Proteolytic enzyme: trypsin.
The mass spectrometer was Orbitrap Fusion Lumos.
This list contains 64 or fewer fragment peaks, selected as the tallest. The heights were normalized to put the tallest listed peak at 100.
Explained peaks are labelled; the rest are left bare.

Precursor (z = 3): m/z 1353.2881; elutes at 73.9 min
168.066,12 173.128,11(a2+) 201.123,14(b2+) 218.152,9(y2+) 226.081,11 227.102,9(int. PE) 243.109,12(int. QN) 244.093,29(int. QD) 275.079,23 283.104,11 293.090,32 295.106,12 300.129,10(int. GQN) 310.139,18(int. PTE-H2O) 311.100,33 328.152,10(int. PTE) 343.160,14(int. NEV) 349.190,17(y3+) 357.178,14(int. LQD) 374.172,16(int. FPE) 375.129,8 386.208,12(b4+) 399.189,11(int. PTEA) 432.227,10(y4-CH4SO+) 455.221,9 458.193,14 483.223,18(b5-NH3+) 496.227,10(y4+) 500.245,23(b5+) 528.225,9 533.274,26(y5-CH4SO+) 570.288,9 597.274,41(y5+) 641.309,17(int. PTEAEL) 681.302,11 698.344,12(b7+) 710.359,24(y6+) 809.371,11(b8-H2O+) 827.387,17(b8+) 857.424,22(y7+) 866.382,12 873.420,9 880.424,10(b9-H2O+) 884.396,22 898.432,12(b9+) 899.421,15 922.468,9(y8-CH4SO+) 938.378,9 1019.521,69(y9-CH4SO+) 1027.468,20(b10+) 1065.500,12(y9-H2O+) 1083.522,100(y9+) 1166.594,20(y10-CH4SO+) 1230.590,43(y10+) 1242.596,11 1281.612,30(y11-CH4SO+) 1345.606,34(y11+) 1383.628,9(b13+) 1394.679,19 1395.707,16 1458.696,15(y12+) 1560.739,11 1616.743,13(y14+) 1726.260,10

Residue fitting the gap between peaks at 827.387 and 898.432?
The gap is 71.045, which matches alanine (A), residue mass 71.037.

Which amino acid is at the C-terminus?
K (lysine).

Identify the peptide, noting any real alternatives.
  SLGQNPTEAELQDMINEVDADGNGTIDFPEFLTM(+15.99)MAK, good

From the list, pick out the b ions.
b2, b4, b5, b7, b8, b9, b10 and b13.

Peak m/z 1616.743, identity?
The peak at m/z 1616.743 is the ion y14+, which here means the last 14 residues (GTIDFPEFLTMMAK), charge 1+.

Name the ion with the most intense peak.
The m/z 1083.522 peak is y9+, meaning the last 9 residues (PEFLTMMAK), charge 1+.